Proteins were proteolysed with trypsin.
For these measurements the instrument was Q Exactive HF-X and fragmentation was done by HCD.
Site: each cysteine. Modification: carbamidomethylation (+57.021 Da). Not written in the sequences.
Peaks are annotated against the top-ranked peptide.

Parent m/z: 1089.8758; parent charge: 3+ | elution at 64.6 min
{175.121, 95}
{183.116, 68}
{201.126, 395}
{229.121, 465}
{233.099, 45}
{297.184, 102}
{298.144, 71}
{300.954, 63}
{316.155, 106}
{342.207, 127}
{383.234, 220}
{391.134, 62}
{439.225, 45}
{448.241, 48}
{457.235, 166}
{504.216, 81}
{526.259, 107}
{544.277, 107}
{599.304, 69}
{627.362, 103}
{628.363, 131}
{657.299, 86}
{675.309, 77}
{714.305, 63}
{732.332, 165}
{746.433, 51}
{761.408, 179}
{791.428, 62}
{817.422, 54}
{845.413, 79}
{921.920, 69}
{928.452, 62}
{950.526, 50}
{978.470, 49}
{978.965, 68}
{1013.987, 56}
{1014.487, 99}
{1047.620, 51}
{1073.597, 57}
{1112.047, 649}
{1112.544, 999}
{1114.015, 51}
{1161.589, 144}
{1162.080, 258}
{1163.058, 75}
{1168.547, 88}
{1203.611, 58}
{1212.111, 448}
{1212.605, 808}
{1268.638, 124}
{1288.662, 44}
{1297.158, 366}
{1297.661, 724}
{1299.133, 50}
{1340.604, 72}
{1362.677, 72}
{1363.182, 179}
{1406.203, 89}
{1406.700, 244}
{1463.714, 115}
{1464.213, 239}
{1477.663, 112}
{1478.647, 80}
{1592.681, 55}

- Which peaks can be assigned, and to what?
  175.121: y1
448.241: y3
761.408: y6
1168.547: y9
1340.604: y11
1477.663: y12
1592.681: y13
921.920: y15++
978.470: y16++
1013.987: y17++
1112.047: y19++
1161.589: y20++
1212.111: y21++
1268.638: y22++
1297.158: y23++
1362.677: y24++
1406.203: y25++
1463.714: y26++
229.121: b2
342.207: b3
457.235: b4
544.277: b5
675.309: b6
732.332: b7
845.413: b8
1288.662: y23-NH3++
439.225: b4-H2O
526.259: b5-H2O
657.299: b6-H2O
928.452: b9-H2O
201.126: a2
817.422: a8
298.144: IDS-H2O internal
316.155: IDS internal
391.134: DSMG internal
978.965: y16++ M+1
1014.487: y17++ M+1
1112.544: y19++ M+1
1212.605: y21++ M+1
1297.661: y23++ M+1
1363.182: y24++ M+1
1406.700: y25++ M+1
1464.213: y26++ M+1

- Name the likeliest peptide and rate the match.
  #1 N[Deamidated]LIDSMGITVPVALHLDHGDYEDALECIR (confidence 0.99)

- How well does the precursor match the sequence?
  Calc. m/z 1089.8602, error +14.3 ppm.

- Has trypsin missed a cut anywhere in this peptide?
  Zero missed sites.

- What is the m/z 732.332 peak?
  The annotation at m/z 732.332 is b7, which stands for the first 7 residues (NLIDSMG), charge 1+.

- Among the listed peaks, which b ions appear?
  b2, b3, b4, b5, b6, b7 and b8.